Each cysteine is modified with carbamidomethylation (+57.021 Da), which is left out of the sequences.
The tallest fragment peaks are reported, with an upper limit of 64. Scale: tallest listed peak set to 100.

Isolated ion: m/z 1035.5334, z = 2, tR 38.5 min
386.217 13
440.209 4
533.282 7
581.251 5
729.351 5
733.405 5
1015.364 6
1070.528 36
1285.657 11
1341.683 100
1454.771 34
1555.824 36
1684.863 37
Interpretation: TQGVETLGTIYSSSLFPNR
Reliability: 0.90
Chemical formula: C91H144N24O31 | Calculated monoisotopic mass: 2069.0429 Da | Share of listed intensity explained: 90% | Cleavages seen: 7 of 18
Peak annotations:
386.217 13 y3
440.209 4 ?
533.282 7 y4
581.251 5 ?
729.351 5 ?
733.405 5 y6
1015.364 6 ?
1070.528 36 y9
1285.657 11 ?
1341.683 100 y12
1454.771 34 y13
1555.824 36 y14
1684.863 37 b16

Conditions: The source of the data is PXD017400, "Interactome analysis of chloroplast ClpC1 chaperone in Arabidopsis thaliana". Taxonomy: Arabidopsis thaliana. Sample details: material: rosette leaf, StrepTactin affinity eluate. Proteins were cut into peptides with trypsin. Spectra were acquired on Q Exactive.